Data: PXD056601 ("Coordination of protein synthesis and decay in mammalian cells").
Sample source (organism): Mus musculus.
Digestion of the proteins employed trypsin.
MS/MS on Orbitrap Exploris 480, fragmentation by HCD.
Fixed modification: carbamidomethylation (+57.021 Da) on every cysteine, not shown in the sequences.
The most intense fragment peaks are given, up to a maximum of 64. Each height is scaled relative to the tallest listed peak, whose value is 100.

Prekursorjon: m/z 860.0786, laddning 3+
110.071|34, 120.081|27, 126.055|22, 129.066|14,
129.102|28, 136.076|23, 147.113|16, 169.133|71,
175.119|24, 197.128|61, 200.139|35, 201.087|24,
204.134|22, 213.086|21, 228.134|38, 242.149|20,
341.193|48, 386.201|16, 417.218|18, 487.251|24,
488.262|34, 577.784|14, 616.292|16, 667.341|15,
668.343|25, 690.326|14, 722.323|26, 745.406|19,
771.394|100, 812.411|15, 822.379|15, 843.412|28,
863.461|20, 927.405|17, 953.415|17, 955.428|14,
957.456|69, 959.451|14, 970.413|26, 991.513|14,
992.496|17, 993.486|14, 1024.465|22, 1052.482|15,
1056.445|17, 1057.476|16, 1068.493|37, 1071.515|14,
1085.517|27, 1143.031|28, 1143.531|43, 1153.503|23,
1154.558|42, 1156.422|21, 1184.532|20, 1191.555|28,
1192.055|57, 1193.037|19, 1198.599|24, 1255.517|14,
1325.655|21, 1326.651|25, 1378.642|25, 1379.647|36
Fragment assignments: 771.39 y6, 169.13 a2, 957.46 y8, 197.13 b2, 1192.06 y21^2 13C, 341.19 y3, 1143.53 y20^2 13C, 1068.49 y9-NH3, 488.26 y4, 110.07 imm H, 1191.56 y21^2, 1143.03 y20^2, 129.10 y1-H2O, 120.08 imm F, 1085.52 y9, 1326.65 y11, 1198.60 y10, 201.09 internal-AE, 204.13 y2, 242.15 internal-QL, 147.11 y1, 386.20 y6^2, 1052.48 b10
Peptide matches:
#1 VPPPPQSMSMAEQLQGEPWFHGK, probability 99%
Modifications: none
Calculated monoisotopic mass: 2577.2145 Da
Precursor mass error: -0.2 ppm
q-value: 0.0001
From protein: SHC-transforming protein 1 (Shc1, P98083)
Residues: 466-488
Protein's organism: Mus musculus
Measured neutral mass: 2577.214 Da
Order taken from the database: V1-P2, P4-M10, A11-E12, G16-E17, P18-W19